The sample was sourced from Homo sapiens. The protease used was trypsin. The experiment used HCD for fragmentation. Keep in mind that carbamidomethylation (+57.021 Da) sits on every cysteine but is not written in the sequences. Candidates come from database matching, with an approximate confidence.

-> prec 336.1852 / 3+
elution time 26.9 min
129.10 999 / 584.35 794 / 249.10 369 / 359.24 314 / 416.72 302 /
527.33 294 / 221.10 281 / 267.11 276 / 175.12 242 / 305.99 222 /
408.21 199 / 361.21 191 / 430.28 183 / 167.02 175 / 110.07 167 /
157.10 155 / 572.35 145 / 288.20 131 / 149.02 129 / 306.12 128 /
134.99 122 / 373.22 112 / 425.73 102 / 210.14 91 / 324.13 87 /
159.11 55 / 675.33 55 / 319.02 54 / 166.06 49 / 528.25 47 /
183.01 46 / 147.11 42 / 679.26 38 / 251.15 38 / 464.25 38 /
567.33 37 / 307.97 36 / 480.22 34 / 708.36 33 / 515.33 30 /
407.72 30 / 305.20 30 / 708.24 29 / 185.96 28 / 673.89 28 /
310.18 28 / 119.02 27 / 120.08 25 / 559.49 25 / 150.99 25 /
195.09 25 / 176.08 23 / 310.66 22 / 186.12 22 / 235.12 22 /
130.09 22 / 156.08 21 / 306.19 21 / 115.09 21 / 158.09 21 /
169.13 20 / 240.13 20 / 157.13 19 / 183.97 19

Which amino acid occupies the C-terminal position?
Arginine (R)

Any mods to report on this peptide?
No, there is none to report.

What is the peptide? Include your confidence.
GVEHGPAAIR [0.99]

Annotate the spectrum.
- Imm-H, 110.07
- a2, 129.10
- b2, 157.10
- y1-NH3, 158.09
- y1, 175.12
- internal-HG, 195.09
- internal-PAA, 240.13
- internal-EH-H2O, 249.10
- internal-EH, 267.11
- y2, 288.20
- internal-EHG-H2O, 306.12
- internal-EHG, 324.13
- y3, 359.24
- y7++, 361.21
- b9-H2O++, 407.72
- b9++, 416.72
- y8++, 425.73
- y4, 430.28
- b5, 480.22
- y5, 527.33
- y6-NH3, 567.33
- y6, 584.35

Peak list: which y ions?
y1, y2, y3, y4, y5, y6, y7 and y8.

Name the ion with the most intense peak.
m/z 129.10 is a2: the first 2 residues (GV), charge 1+, minus CO.

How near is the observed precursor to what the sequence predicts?
The error is -1.8 ppm relative to the theoretical m/z of 336.1858.